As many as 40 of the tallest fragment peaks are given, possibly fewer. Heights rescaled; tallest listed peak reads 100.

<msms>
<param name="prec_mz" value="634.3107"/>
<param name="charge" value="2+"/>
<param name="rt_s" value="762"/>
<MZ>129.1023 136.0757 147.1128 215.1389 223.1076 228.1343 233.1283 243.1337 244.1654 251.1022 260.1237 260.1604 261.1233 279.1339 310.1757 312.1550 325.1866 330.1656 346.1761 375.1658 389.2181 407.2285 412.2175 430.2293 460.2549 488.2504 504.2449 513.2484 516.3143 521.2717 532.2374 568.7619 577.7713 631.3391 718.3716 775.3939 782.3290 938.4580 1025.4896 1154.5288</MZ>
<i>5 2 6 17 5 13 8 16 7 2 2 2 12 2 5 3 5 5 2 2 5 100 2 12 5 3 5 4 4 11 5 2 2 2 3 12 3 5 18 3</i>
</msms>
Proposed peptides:
* IESYGSDSGKPK (secure)
Modifications: none
Formula: C54H86N14O21
Calculated monoisotopic mass: 1266.6092 Da
Intensity explained: 39%
Bonds covered: 9 of 11
Observed mass: 1266.607 Da
Residues the ladder does not order: S8-K10
Peaks accounted for:
* 129.1023 = y1-H2O+
* 136.0757 = imm. Y
* 147.1128 = y1+
* 215.1389 = a2+
* 243.1337 = b2+
* 244.1654 = y2+
* 312.1550 = b3-H2O+
* 330.1656 = b3+
* 504.2449 = y10-H2O++
* 513.2484 = y10++
* 516.3143 = y5+
* 532.2374 = b5-H2O+
* 568.7619 = y11-H2O++
* 577.7713 = y11++
* 631.3391 = y6+
* 718.3716 = y7+
* 775.3939 = y8+
* 938.4580 = y9+
* 1025.4896 = y10+
* 1154.5288 = y11+

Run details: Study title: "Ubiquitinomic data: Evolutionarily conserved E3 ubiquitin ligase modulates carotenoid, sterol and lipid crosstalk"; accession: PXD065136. Species sampled: Phaffia rhodozyma. Recorded for this sample: strain: CBS 6938; genotype: wild type; material: cells; time: 12 h culture; extract: K-ε-GG ubiquitin remnant peptide enrichment. Enzymatic digestion was performed using trypsin. Spectra were acquired by HCD fragmentation; the instrument was Q Exactive HF-X.